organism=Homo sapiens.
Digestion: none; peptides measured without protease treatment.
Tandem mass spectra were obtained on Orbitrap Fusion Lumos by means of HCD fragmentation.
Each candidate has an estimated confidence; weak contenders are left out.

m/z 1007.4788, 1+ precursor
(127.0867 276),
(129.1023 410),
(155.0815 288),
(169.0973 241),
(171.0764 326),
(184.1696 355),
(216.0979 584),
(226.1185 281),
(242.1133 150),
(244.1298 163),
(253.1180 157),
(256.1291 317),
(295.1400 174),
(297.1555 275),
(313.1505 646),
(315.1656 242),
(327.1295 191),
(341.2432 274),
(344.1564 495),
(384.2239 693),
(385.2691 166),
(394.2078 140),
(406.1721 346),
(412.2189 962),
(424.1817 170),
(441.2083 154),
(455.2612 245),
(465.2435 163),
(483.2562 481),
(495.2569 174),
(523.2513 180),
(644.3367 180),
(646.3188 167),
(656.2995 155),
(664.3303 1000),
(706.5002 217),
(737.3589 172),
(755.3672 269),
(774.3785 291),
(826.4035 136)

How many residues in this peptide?
The peptide has 10 residues.

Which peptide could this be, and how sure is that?
SQQPASGVAY
Confidence: secure

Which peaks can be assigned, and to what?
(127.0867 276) unknown,
(129.1023 410) unknown,
(155.0815 288) unknown,
(169.0973 241) unknown,
(171.0764 326) unknown,
(184.1696 355) unknown,
(216.0979 584) b_2,
(226.1185 281) SGV-H2O internal,
(242.1133 150) unknown,
(244.1298 163) SGV internal,
(253.1180 157) y_2,
(256.1291 317) PAS internal,
(295.1400 174) unknown,
(297.1555 275) QPA internal,
(313.1505 646) PASG internal,
(315.1656 242) ASGV internal,
(327.1295 191) unknown,
(341.2432 274) unknown,
(344.1564 495) b_3,
(384.2239 693) unknown,
(385.2691 166) unknown,
(394.2078 140) unknown,
(406.1721 346) unknown,
(412.2189 962) PASGV internal,
(424.1817 170) unknown,
(441.2083 154) b_4,
(455.2612 245) unknown,
(465.2435 163) unknown,
(483.2562 481) PASGVA internal,
(495.2569 174) unknown,
(523.2513 180) unknown,
(644.3367 180) unknown,
(646.3188 167) y_7-H2O,
(656.2995 155) b_7,
(664.3303 1000) y_7,
(706.5002 217) unknown,
(737.3589 172) b_8-H2O,
(755.3672 269) b_8,
(774.3785 291) y_8-H2O,
(826.4035 136) b_9

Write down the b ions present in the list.
b2, b3, b4, b7, b8 and b9.